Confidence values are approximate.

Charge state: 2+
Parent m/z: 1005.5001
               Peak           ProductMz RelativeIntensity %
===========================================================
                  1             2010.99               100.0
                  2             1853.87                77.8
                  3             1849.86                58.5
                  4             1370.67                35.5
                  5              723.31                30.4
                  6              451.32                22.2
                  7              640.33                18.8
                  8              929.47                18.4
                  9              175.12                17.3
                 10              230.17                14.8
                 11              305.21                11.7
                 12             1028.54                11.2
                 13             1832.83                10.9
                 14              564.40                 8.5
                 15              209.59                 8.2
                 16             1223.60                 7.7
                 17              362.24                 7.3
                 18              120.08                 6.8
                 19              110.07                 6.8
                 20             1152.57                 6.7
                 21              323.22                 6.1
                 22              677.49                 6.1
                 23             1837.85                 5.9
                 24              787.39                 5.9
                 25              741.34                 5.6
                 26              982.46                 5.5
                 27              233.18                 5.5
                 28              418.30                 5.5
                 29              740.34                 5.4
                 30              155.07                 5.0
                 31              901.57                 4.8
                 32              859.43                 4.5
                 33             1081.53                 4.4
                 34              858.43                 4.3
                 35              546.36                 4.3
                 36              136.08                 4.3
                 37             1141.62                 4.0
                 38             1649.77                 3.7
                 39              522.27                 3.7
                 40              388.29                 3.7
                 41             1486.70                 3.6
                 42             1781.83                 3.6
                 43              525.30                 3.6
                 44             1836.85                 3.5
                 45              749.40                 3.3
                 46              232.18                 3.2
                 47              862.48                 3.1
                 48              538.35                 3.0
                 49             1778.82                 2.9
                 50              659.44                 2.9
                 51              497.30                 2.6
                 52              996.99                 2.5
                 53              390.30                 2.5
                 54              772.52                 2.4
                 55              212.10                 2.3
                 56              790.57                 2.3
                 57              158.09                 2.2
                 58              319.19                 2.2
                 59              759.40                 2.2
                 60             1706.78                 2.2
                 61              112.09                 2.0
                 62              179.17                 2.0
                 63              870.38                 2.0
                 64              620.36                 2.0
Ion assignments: 175.12: y(1) +R | 522.27: y(4) +FAE | 740.34: y(5) +W[Dioxidation] | 982.46: y(7) +LE | 1081.53: y(8) +V | 1152.57: y(9) +A | 1223.60: y(10) +A | 1370.67: y(11) +F | 362.24: b(1) +[TMTpro]-G | 525.30: b(2) +Y | 640.33: b(3) +D | 787.39: b(4) +F | 858.43: b(5) +A | 929.47: b(6) +A | 1028.54: b(7) +V | 1141.62: b(8) +L | 158.09: y(1)-NH3 | 723.31: y(5)-NH3 | 497.30: a(2) | 759.40: a(4) | 996.99: precursor-NH3^2 | 112.09: imm R-NH3 | 120.08: imm F | 136.08: imm Y | 305.21: intact tag | 859.43: b(5) isotope
Peptide candidates:
1. [TMTpro]-GYDFAAVLEW[Dioxidation]FAER - 90%
Modifications: a TMTpro tag on the N-terminus and dioxidation on W10
Calculated monoisotopic mass: 2008.9855 Da
Mass error: +0.1 ppm
Share of listed intensity explained: 36%
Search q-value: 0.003
Precursor neutral mass: 2008.986 Da
Order taken from the database: F11-E13

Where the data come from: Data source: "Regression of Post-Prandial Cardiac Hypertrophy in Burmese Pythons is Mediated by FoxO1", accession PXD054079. Taxonomy: Python bivittatus. Recorded for this sample: material: heart ventricle tissue; mixed: pooled feeding timepoints (TMT multiplex). Proteins were digested with trypsin. Spectra from Q Exactive HF-X. These are deconvoluted peaks, so an ion of higher charge, the precursor included, can appear at its 1+ m/z.